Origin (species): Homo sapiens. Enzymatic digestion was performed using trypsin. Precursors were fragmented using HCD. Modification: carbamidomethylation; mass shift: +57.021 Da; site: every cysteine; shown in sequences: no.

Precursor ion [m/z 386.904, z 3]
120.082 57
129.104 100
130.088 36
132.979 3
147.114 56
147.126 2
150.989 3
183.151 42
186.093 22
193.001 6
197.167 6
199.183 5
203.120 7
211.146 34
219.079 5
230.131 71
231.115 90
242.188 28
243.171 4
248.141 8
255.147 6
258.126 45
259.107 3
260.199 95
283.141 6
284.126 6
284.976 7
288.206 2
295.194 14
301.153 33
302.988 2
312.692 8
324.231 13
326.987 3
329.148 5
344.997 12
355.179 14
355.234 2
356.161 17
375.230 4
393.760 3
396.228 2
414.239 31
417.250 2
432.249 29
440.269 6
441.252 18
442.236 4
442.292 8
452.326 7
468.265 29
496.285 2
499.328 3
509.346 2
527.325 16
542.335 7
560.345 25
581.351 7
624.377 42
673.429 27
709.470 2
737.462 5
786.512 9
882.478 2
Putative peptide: QFPLLKGDIK (near certain, 99%)
Elemental formula: C55H91N13O14; Monoisotopic mass: 1157.6808 Da; Share of listed intensity explained: 72%; Protein match: tRNA wybutosine-synthesizing protein 5 (TYW5, A2RUC4); Residues the ladder does not order: Q1-F2
What each peak is: y1 +K 147.114 | y2 +I 260.199 | y3 +D 375.230 | y4 +G 432.249 | y5 +K 560.345 | y6 +L 673.429 | y7 +L 786.512 | y7 2+ 393.760 | y8 2+ +P 442.292 | y8 3+ 295.194 | y1-H2O 129.104 | y1-NH3 130.088 | y2-H2O 242.188 | y2-NH3 243.171 | y4-H2O 414.239 | y5-H2O 542.335 | b2-H2O 258.126 | b2-NH3 259.107 | b3-H2O 355.179 | b3-NH3 356.161 | b4-H2O 468.265 | b5-H2O 581.351 | b8-NH3 882.478 | b8-H2O 2+ 441.252 | a2 248.141 | internal PL-CO 183.151 | internal PL 211.146 | internal KGD 301.153 | internal PLL 324.231 | internal PLLK 452.326 | internal PLLKG 509.346 | internal PLLKGD 624.377 | immonium F 120.082